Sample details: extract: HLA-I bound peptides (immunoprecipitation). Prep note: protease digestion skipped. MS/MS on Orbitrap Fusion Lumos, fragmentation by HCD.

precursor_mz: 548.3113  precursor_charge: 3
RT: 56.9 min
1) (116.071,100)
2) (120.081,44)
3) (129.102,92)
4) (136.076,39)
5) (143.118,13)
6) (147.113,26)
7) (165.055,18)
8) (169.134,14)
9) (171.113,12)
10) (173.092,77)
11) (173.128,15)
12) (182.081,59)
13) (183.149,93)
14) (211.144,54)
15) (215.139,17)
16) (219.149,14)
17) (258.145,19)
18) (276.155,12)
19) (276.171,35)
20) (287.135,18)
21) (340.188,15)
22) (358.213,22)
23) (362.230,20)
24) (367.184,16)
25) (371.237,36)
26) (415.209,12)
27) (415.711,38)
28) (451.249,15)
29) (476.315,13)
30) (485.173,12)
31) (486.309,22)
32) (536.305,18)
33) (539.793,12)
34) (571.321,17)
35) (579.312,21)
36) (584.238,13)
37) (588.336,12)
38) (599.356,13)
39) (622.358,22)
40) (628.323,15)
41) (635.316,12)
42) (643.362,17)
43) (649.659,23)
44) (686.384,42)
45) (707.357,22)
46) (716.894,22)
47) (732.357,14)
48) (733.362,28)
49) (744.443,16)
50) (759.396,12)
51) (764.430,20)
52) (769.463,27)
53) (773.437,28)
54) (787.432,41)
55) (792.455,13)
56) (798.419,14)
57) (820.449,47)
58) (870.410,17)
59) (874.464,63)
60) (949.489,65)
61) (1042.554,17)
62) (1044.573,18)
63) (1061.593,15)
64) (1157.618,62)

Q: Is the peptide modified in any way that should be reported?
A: Nope.

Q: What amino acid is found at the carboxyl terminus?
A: Proline, P.

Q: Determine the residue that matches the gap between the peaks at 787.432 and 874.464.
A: The spacing comes out at 87.032. That corresponds to serine (S), residue mass 87.032.

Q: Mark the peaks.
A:
116.071 y1
173.092 y2
287.135 y4
599.356 y7
686.384 y8
787.432 y9
874.464 y10
1157.618 y13
579.312 y13++
643.362 y14++
716.894 y15++
773.437 y16++
211.144 b2
358.213 b3
486.309 b4
769.463 b7
1044.573 b10
622.358 b12++
764.430 b16++
1042.554 y12-H2O
183.149 a2
143.118 internal-IG-CO
171.113 internal-IG
276.171 internal-FK
120.081 imm(F)

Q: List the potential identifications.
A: PLFKPSVSTSKAIGGGP
Estimated confidence: 99%